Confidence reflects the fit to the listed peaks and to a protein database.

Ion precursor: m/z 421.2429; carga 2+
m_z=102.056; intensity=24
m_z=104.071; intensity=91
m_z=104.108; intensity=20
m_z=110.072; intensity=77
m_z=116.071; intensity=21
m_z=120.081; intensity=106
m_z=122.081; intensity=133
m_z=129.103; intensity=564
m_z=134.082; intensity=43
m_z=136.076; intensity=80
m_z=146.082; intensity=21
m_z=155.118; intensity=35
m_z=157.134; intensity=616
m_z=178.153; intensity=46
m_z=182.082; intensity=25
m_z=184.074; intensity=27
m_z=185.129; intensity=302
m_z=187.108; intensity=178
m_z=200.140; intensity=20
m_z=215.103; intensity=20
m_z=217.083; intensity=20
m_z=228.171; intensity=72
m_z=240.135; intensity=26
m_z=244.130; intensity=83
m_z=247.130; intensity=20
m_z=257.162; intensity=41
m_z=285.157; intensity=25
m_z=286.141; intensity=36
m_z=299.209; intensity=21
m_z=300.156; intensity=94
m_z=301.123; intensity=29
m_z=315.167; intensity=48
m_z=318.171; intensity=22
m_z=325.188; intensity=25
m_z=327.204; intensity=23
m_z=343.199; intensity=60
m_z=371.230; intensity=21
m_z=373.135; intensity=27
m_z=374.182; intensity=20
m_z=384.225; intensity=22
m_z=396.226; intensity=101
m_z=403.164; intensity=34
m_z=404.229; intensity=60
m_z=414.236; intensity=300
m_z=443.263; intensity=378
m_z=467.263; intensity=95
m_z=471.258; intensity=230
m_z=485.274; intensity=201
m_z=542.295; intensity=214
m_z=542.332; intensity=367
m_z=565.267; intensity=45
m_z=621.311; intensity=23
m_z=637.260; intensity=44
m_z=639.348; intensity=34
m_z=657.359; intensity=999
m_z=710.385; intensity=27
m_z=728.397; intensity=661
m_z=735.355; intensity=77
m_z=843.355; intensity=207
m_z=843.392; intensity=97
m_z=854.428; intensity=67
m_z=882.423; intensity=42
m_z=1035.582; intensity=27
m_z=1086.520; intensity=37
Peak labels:
187.108: y(2) +PA
244.130: y(3) +G
315.167: y(4) +A
443.263: y(5) +K
542.332: y(6) +V
657.359: y(7) +D
728.397: y(8) +A
185.129: b(2) +LA
300.156: b(3) +D
639.348: y(7)-H2O
710.385: y(8)-H2O
157.134: a(2)
200.140: internal KA
215.103: internal DV
228.171: internal VK
257.162: internal KAG
286.141: internal ADV
299.209: internal VKA
343.199: internal DVK
414.236: internal ADVK
Best match: LADVKAGPA
Estimated confidence: 99%
Precursor error: +0.9 ppm
Explained intensity: 58%
Bond coverage: 7 of 8
Source protein: Pro-adrenomedullin (ADM, P35318)
Neutral mass: 840.471 Da
Order taken from the database: P8-A9

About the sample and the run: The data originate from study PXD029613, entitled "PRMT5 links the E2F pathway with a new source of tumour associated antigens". organism=Homo sapiens. The sample: strain: HCT116; material: colon cancer cells. Proteolytic digestion was not part of the sample preparation. Recorded on Orbitrap Fusion Lumos.